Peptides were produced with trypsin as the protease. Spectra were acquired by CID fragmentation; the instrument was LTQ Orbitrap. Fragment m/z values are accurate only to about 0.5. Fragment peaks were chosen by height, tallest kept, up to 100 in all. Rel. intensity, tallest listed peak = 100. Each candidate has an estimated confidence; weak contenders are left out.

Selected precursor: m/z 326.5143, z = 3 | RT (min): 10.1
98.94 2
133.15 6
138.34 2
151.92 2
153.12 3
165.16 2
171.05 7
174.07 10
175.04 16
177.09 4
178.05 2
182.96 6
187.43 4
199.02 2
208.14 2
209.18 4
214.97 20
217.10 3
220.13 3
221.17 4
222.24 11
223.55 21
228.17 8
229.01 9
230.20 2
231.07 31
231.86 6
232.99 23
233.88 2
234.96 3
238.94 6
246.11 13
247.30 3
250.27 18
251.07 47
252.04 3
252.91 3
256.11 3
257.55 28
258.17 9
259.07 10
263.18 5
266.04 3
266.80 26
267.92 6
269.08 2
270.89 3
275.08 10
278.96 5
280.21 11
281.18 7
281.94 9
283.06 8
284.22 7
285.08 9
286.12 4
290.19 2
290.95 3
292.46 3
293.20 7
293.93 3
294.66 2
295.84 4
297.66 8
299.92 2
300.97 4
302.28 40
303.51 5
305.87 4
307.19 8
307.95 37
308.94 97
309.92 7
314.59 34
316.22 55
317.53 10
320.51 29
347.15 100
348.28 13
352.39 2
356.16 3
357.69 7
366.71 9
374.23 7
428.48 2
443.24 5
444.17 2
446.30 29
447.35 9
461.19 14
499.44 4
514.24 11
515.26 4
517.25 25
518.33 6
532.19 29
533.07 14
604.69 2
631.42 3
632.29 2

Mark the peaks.
y1 at 175.04, y2 at 246.11, y3 at 347.15, y3++ at 174.07, y4 at 446.30, y4++ at 223.55, y5 at 517.25, y5++ at 259.07, b2 at 275.08, b3 at 374.23, b4 at 461.19, b4++ at 231.07, b5 at 532.19, b5++ at 266.80, b6++ at 316.22, b7++ at 366.71, b3-H2O at 356.16, b4-H2O++ at 222.24, b5-H2O at 514.24, b5-H2O++ at 257.55, b6-H2O++ at 307.19, p-H2O+++ at 320.51, y4 isotope at 447.35, b5-H2O isotope at 515.26, y5 isotope at 518.33, b5 isotope at 533.07

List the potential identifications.
HHVSAVTAR
Conf.: 0.99
Runners-up: n/a

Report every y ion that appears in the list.
y1, y2, y3, y4 and y5.